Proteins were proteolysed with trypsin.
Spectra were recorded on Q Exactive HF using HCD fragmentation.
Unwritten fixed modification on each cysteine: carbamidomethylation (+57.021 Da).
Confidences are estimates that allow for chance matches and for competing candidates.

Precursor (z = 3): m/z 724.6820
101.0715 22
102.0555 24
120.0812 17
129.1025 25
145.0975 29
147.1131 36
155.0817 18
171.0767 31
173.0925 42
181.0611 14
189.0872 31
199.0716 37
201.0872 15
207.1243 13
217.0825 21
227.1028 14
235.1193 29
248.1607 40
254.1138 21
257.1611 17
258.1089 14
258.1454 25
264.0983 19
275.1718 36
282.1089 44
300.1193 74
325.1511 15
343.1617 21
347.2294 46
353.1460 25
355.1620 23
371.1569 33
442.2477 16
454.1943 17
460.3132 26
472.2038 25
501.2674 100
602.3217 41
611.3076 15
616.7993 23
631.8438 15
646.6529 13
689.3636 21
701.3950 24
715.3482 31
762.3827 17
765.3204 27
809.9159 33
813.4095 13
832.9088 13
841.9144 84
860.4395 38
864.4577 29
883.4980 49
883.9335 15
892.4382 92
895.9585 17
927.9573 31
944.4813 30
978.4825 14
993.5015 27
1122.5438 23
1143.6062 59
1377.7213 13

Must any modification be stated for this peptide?
Yes; oxidation on M8.

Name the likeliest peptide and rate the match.
ESTATGTM(+15.99)PHPYPALTPEQK (confidence 0.99)

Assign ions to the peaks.
101.0715 immonium Q, 102.0555 a1, 129.1025 y1-H2O, 145.0975 internal TA-CO, 147.1131 y1, 155.0817 internal TA-H2O, 173.0925 internal TA, 189.0872 a2, 199.0716 b2-H2O, 207.1243 internal PH-CO, 217.0825 b2, 227.1028 internal PE, 235.1193 internal PH, 257.1611 y2-H2O, 258.1089 internal EQ, 258.1454 y2-NH3, 275.1718 y2, 300.1193 b3-H2O, 355.1620 internal PEQ, 371.1569 b4-H2O, 442.2477 y8^2, 472.2038 b5-H2O, 501.2674 y4, 602.3217 y5, 689.3636 y12^2, 809.9159 y15-CH4SO^2, 813.4095 y14^2, 832.9088 y15-H2O^2, 841.9144 y15^2, 860.4395 y16-CH4SO^2, 883.4980 y8, 883.9335 y16-NH3^2, 892.4382 y16^2, 895.9585 y17-CH4SO^2, 927.9573 y17^2, 978.4825 y18^2, 1143.6062 y10, 1377.7213 y12

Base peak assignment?
What appears at m/z 501.2674 is y4, namely the last 4 residues (PEQK), charge 1+.

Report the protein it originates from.
Fructose-bisphosphate aldolase (Aldoa, A6ZI44), residues 48 to 67.

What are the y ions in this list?
y1, y2, y4, y5, y8, y10, y12, y14, y15, y16, y17 and y18.